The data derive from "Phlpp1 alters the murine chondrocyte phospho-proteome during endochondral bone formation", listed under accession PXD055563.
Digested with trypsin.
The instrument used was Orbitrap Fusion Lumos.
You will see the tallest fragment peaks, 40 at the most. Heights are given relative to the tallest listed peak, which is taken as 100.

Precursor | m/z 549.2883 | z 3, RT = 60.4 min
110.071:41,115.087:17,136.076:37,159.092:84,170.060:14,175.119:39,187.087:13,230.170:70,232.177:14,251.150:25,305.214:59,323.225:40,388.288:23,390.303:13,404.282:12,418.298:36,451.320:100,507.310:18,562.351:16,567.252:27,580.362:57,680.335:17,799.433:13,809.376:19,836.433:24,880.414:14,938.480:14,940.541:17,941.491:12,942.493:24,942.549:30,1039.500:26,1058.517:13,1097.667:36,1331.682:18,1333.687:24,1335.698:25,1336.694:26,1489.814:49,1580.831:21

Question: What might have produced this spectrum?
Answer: LHGSGDLEAWEK(tmtpro) (confidence 0.99)

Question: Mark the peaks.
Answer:
451.32,y(1)
159.09,immonium W
305.21,cleaved tag
580.36,y(2)
110.07,immonium H
567.25,b(6)
251.15,b(2)
809.38,b(8)
680.34,b(7)
562.35,y(2)-H2O
880.41,b(9)